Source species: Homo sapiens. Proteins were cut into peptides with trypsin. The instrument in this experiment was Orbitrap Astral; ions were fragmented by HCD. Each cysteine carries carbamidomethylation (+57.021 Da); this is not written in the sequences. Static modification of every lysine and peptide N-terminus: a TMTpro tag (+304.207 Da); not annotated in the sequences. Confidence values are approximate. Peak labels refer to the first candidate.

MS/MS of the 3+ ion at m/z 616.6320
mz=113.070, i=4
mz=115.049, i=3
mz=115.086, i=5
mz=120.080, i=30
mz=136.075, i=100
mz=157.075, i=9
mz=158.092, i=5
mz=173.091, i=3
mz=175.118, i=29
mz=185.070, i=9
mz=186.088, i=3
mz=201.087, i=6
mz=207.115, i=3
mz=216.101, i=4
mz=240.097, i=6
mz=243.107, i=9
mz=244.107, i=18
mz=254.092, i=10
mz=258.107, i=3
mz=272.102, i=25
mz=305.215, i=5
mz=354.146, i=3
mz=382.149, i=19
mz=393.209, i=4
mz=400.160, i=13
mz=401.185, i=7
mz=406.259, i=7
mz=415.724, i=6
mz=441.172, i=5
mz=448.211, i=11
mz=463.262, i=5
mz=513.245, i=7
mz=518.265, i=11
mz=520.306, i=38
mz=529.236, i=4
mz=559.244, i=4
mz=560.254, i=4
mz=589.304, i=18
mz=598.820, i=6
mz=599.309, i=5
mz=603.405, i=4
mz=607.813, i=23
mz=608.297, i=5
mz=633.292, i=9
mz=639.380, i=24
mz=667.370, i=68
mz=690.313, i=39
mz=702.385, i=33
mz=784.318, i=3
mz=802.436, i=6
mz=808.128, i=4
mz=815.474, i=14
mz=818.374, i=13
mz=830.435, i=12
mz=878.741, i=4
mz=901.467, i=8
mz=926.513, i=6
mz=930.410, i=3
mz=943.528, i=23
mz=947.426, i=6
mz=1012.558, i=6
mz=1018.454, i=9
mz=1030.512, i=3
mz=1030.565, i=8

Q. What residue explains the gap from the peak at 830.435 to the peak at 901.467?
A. A residue mass of 71.037, that of alanine (A), matches the observed gap of 71.032.

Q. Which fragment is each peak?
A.
mz,ion
175.118,y1
448.211,y4
633.292,y6
690.313,y7
818.374,y8
947.426,y9
1018.454,y10
406.259,b1
520.306,b2
667.370,b3
830.435,b4
901.467,b5
1030.512,b6
158.092,y1-NH3
216.101,y4-NH3^2+
559.244,y5-NH3
639.380,a3
802.436,a4
115.049,internal-GG
173.091,internal-AE-CO
186.088,internal-QG
201.087,internal-AE
240.097,internal-EQ-H2O
243.107,internal-QGG
258.107,internal-EQ
120.080,immonium F
136.075,immonium Y
305.215,whole tag

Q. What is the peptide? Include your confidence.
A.
1. TNFYAEQGGQASDR	99%

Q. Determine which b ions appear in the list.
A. b1, b2, b3, b4, b5 and b6.

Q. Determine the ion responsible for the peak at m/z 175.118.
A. m/z 175.118 represents y1, namely the last residue (R), charge 1+.

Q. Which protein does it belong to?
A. Alanine--tRNA ligase, mitochondrial (AARS2, Q5JTZ9), residues 562 to 575.